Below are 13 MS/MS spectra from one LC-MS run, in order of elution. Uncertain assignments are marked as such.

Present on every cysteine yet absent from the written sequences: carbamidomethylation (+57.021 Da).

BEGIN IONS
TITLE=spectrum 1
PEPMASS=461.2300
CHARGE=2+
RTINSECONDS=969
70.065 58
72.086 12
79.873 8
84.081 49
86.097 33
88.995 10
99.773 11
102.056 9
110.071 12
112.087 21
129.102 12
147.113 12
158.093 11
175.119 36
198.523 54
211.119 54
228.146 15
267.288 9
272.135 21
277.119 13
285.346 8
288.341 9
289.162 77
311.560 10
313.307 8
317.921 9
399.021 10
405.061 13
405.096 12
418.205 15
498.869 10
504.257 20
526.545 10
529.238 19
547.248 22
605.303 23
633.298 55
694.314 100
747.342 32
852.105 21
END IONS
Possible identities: {"ARFEENR": 0.99}
Calculated monoisotopic mass: 920.4464 Da
Precursor error: -1.1 ppm
Matched intensity: 58%
Peaks accounted for: imm. E 102.056, imm. R-NH3 112.087, y1-NH3 158.093, y1 175.119, b2-NH3 211.119, b2 228.146, y2-NH3 272.135, int. FE 277.119, y2 289.162, y3 418.205, b4 504.257, y4-H2O 529.238, y4 547.248, a5 605.303, b5 633.298, y5 694.314, b6 747.342

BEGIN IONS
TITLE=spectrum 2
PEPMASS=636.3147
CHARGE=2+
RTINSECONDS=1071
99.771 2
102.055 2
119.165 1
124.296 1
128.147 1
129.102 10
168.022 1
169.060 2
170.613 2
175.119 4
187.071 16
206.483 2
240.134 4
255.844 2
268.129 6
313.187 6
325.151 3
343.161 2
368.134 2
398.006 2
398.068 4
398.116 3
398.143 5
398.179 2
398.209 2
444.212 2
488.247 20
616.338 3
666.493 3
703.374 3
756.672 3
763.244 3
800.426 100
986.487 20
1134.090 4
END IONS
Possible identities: {"EGVGEPSKPSER": 0.99}
Calculated monoisotopic mass: 1270.6153 Da
Precursor error: -0.4 ppm
Matched intensity: 76%
Peaks accounted for: a1 102.055, b2-H2O 169.060, y1 175.119, b2 187.071, b3-H2O 268.129, int. PSK 313.187, b4-H2O 325.151, b4 343.161, y4 488.247, y5 616.338, y6 703.374, y7 800.426, y9 986.487

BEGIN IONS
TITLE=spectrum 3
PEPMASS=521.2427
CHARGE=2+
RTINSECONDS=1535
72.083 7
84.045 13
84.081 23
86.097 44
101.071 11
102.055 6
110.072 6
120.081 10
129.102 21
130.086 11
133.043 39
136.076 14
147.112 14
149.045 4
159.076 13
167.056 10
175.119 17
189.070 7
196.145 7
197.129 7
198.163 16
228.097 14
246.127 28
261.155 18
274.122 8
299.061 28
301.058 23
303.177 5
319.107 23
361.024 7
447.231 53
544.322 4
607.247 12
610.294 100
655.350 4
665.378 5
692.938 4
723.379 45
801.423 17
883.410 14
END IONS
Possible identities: {"SACLYGGASR": 0.99}
Calculated monoisotopic mass: 1040.4709 Da
Precursor error: -0.1 ppm
Matched intensity: 56%
Peaks accounted for: imm. L/I 86.097, imm. C(cam) 133.043, imm. Y 136.076, b2 159.076, y1 175.119, int. CL-CO 246.127, int. CL 274.122, b3 319.107, y5 447.231, y6 610.294, y7 723.379, y8 883.410

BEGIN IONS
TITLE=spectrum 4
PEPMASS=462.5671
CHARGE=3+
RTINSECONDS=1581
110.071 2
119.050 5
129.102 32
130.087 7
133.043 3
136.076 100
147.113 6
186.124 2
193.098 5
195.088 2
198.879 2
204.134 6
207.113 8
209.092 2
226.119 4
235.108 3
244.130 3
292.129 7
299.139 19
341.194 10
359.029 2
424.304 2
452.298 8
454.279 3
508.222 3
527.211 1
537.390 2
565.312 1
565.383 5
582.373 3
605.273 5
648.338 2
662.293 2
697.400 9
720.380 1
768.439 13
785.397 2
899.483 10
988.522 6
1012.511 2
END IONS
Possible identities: {"YYAGYADKIHGK": 0.99}
Calculated monoisotopic mass: 1384.6776 Da
Precursor error: +1.4 ppm
Matched intensity: 78%
Peaks accounted for: imm. H 110.071, y1-H2O 129.102, y1-NH3 130.087, imm. Y 136.076, y1 147.113, y2-H2O 186.124, int. HG 195.088, y2 204.134, int. YA-CO 207.113, int. YA 235.108, int. DK 244.130, int. YAG 292.129, a2 299.139, y3 341.194, y4 454.279, y5 582.373, y6 697.400, y7 768.439, y9 988.522
Probable co-eluting peptide: RPVVICGPSGCGK/3 at m/z 462.90, with b4 452.298, y5 508.222, b5 565.383, y6 605.273, y7 662.293

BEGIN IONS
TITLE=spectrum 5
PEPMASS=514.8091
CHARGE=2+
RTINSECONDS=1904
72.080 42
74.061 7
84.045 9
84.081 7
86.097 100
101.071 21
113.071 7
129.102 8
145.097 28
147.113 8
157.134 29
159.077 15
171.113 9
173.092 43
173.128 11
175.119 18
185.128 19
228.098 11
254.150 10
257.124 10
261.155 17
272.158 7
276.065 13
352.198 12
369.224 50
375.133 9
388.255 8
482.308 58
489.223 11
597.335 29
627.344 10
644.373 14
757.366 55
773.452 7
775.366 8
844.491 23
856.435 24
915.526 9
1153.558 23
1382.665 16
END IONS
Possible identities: {"LASIQQIQK": 0.99}
Calculated monoisotopic mass: 1027.6026 Da
Precursor error: +1.0 ppm
Matched intensity: 35%
Peaks accounted for: imm. Q-NH3 84.045, imm. K-NH3 84.081, imm. L/I 86.097, imm. Q 101.071, y1-H2O 129.102, y1 147.113, a2 157.134, b2 185.128, b3-H2O 254.150, b3 272.158, y3 388.255, y5-NH3 627.344, y5 644.373, y7 844.491, y8 915.526
Probable co-eluting peptide: TAVCDIPPR/2 at m/z 514.76, with b2 173.092, y1 175.119, y3 369.224, y4 482.308, y5 597.335, y6 757.366, y7 856.435

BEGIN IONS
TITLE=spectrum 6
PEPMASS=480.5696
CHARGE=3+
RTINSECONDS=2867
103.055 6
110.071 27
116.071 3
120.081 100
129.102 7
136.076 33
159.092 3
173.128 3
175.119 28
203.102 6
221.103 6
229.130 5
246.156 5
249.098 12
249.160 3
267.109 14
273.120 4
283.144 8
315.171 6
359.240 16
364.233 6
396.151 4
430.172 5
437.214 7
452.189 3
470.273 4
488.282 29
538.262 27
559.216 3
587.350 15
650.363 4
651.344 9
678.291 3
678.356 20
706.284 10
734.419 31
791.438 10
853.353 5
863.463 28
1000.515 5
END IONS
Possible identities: {"FYEHEFVELAR": 0.99}
Calculated monoisotopic mass: 1438.6881 Da
Precursor error: -0.8 ppm
Matched intensity: 75%
Peaks accounted for: imm. H 110.071, imm. F 120.081, imm. Y 136.076, y1 175.119, y2-NH3 229.130, y2 246.156, int. EH-H2O 249.098, int. EH 267.109, a2 283.144, y3 359.240, int. EHE 396.151, int. YEH 430.172, y4-H2O 470.273, y4 488.282, int. YEHE 559.216, y5 587.350, a5 678.291, b5 706.284, y6 734.419, b6 853.353, y7 863.463, y8 1000.515
Probable co-eluting peptide: ILHAGGEIITFDR/3 at m/z 481.26, with b3 364.233, y3 437.214, y4 538.262, y5 651.344, b7 678.356, b8 791.438

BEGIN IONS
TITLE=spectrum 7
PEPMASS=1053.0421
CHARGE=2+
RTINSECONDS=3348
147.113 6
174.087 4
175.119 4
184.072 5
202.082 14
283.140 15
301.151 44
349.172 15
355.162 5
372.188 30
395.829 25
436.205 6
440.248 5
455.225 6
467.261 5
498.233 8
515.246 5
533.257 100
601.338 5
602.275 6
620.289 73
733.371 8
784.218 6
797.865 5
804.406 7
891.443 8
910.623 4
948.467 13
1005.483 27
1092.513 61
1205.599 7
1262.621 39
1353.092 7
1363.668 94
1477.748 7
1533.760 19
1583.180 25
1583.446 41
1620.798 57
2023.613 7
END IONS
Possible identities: {"NSVALSGITGLSGGSALSPSSDK": 0.99}
Calculated monoisotopic mass: 2104.0648 Da
Precursor error: +2.3 ppm
Matched intensity: 81%
Peaks accounted for: y1 147.113, a2 174.087, b2-H2O 184.072, b2 202.082, b3-H2O 283.140, b3 301.151, y3 349.172, b4-NH3 355.162, b4 372.188, y4 436.205, b5-H2O 467.261, y5-H2O 515.246, y5 533.257, y6-H2O 602.275, y6 620.289, y7 733.371, y8 804.406, y9 891.443, y10 948.467, y11 1005.483, y12 1092.513, y13 1205.599, y14 1262.621, y15 1363.668, y17 1533.760, y18 1620.798

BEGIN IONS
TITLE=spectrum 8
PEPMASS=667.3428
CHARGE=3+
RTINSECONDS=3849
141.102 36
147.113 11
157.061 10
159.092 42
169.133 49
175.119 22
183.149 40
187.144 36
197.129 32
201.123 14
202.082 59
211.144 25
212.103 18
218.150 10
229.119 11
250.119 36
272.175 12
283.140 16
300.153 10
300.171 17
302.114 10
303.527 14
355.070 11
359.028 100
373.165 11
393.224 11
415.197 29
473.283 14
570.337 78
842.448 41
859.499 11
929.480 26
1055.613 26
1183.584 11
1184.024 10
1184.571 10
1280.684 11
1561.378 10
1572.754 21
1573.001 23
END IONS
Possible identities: {"LWDLASISANSGNTPLANR": 0.90}
Calculated monoisotopic mass: 1999.0123 Da
Precursor error: -2.9 ppm
Matched intensity: 32%
Peaks accounted for: imm. W 159.092, y1 175.119, a2 272.175, int. DLA 300.153, b2 300.171, b3 415.197, y4 473.283, y5 570.337, y8 842.448, y9 929.480, y12-H2O 1183.584, y12-NH3 1184.571

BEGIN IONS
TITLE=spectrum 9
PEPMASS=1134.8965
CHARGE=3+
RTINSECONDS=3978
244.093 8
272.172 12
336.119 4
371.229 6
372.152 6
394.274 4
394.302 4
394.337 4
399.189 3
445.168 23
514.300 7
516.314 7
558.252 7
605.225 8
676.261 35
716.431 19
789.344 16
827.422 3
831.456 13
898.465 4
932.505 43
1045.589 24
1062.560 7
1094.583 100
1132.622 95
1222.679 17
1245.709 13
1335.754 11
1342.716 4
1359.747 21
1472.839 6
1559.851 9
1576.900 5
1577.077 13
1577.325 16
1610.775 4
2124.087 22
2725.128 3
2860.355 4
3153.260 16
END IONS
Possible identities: {"NSNEIQENQSQLSNEQSLNISITDSLQQLK": 0.90}
Calculated monoisotopic mass: 3401.6546 Da
Precursor error: +3.8 ppm
Matched intensity: 48%
Peaks accounted for: int. NE 244.093, y3-NH3 371.229, int. QEN 372.152, b4 445.168, y4 516.314, b5 558.252, y6 716.431, y7 831.456, y8 932.505, y9 1045.589, y10 1132.622, y11 1245.709, y12-NH3 1342.716, y12 1359.747, y13 1472.839, y14 1559.851

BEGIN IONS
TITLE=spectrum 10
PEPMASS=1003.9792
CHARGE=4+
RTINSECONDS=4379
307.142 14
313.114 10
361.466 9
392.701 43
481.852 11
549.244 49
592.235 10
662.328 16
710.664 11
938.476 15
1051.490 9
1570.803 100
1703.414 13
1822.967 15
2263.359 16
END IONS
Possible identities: {"DASGSSGSVYTEGGGLFALGLIHANHGGTMTEYLLNQCK": 0.60}
Peaks accounted for: y2 307.142, b4-H2O 313.114, y4 549.244, y5 662.328, y7 938.476

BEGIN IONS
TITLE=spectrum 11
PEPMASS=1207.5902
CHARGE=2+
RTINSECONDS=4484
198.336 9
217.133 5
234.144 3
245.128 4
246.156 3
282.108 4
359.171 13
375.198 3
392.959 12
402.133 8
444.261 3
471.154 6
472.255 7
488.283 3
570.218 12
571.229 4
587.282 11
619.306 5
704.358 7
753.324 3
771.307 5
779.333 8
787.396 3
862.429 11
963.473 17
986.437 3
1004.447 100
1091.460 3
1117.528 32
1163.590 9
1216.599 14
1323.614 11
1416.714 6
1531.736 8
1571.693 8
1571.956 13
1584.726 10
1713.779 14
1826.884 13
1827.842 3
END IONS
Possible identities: {"FTYPFNIDSIVLPQCNAAESK": 0.90}
Calculated monoisotopic mass: 2413.1624 Da
Precursor error: +1.4 ppm
Matched intensity: 54%
Peaks accounted for: int. PF-CO 217.133, y2 234.144, int. PF 245.128, int. PFN 359.171, int. PFNI 472.255, int. PQCNA 571.229, int. PFNID 587.282, y6 619.306, b6-NH3 753.324, y7 779.333, y9-H2O 986.437, y9 1004.447, y10 1117.528, y11 1216.599, y13 1416.714, y14 1531.736

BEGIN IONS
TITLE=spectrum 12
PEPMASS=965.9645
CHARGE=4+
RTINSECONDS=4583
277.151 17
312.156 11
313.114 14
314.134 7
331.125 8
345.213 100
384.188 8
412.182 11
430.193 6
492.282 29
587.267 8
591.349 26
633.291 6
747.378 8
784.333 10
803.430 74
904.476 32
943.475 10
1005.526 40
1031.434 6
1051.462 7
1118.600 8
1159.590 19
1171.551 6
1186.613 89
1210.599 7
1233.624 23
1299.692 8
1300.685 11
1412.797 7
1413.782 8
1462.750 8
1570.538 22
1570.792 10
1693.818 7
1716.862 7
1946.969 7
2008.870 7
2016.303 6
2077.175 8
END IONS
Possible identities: {"GGESVSQAEWFTETQYLAAIDDTKDITTPDVFPTK": 0.90}
Calculated monoisotopic mass: 3859.8316 Da
Precursor error: -0.7 ppm
Matched intensity: 56%
Peaks accounted for: int. PDV 312.156, b4-H2O 313.114, int. TPD 314.134, b4 331.125, y3 345.213, b5-H2O 412.182, b5 430.193, y4 492.282, y5 591.349, y7 803.430, y8 904.476, y9 1005.526, b10 1031.434, y10 1118.600, y11 1233.624

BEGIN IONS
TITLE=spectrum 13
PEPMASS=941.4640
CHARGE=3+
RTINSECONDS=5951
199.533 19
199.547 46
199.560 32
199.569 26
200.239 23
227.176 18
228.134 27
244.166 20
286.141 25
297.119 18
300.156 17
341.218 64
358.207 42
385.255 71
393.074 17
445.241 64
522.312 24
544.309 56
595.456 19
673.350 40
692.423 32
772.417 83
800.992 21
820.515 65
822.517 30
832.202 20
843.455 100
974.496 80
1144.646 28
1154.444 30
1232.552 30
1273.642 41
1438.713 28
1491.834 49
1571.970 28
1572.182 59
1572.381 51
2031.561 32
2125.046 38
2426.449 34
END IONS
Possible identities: {"LINLDADMFSQMAVDALMAVEVSGGPK": 0.90}
Calculated monoisotopic mass: 2821.3700 Da
Precursor error: +0.1 ppm
Matched intensity: 42%
Peaks accounted for: b2 227.176, y2 244.166, int. AVD 286.141, int. LDA 300.156, b3 341.218, y4 358.207, y5 445.241, y6 544.309, y7 673.350, y8 772.417, y9 843.455, y10 974.496, y13 1273.642
Probable co-eluting peptide: SQDDEIGDGTTGVVVLAGALLEQAEQLLDKGLHPIR/4 at m/z 940.25, with y3 385.255, y4 522.312, y6 692.423, y7 820.515

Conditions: Organism(s): Schistosoma mansoni. Conditions of this sample: material: esophageal fragment; time: adult, 45 days after mouse infection. Protein digestion was performed with trypsin.